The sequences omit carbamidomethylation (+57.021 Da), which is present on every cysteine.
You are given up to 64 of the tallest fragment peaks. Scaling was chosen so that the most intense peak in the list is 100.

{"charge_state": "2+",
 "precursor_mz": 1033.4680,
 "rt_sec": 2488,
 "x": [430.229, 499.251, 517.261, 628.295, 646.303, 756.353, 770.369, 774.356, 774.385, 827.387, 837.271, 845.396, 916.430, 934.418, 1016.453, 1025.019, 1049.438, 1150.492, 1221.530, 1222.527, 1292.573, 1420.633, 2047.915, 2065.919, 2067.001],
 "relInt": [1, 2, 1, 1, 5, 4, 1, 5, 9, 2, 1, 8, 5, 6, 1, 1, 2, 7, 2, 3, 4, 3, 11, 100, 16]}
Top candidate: GSLATSEQAATDCPSCALAR, good, 90%
Calculated mass: 2064.9205 Da; Error: +0.5 ppm; Matched intensity: 84%; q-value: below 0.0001; Measured neutral mass: 2064.921 Da
Peaks accounted for:
2065.919,p
774.385,y7
845.396,b9
1150.492,y10
934.418,y8
774.356,b8
916.430,b10
646.303,b7
756.353,b8-H2O
1292.573,y12
1222.527,y11 iso1
1420.633,y13
827.387,b9-H2O
1221.530,y11
1049.438,y9
499.251,b6-H2O
628.295,b7-H2O
430.229,b5
517.261,b6

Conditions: Proteins were proteolysed with trypsin. Acquisition was done on timsTOF Pro.